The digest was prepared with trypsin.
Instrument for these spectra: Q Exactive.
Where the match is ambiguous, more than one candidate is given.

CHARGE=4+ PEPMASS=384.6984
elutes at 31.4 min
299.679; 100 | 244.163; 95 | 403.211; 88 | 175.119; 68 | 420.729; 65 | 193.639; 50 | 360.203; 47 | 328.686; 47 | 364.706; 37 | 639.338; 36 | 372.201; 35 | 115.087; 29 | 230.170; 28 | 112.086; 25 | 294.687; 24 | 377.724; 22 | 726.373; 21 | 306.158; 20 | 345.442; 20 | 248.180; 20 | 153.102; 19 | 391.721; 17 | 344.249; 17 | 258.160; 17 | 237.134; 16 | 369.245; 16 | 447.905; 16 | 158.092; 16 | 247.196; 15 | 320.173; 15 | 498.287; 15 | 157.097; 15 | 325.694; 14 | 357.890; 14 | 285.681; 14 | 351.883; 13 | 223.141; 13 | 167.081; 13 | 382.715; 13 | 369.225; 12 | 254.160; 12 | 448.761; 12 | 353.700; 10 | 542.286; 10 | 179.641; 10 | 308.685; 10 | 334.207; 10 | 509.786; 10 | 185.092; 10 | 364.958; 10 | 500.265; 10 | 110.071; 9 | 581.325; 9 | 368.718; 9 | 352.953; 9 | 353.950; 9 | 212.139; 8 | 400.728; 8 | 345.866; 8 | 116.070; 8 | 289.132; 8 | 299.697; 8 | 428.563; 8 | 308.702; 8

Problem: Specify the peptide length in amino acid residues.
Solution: It has 10 residues.

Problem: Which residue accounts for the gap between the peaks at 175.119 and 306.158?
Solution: The difference is 131.039, which corresponds to methionine (M), residue mass 131.040.

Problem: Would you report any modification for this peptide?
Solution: Yes, the peptide bears a TMT 6/10/11-plex tag on the N-terminus and phosphorylation on T3.

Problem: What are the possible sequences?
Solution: (tmt)-RET(ph)PSPRPMR
Match confidence: very strong

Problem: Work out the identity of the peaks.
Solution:
175.119  y1
306.158  y2
403.211  y3
328.686  y5^2
372.201  y6^2
420.729  y7^2
193.639  b1^2
258.160  b2^2
158.092  y1-17
289.132  y2-17
542.286  y4-17
639.338  y5-17
320.173  y5-17^2
726.373  y6-17
498.287  b2-17
299.679  b3-98^2
391.721  b5-98^2
360.203  precursor-98^4
157.097  internal-PS-28
167.081  internal-PS-18
185.092  internal-PS
254.160  internal-PR
112.086  immonium R-17
230.170  whole tag

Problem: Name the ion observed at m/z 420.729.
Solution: m/z 420.729 is assigned as y7^2, that is, the last 7 residues (PSPRPMR), charge 2+.

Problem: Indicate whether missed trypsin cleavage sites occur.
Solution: The enzyme failed to cut after R1, giving a count of 1.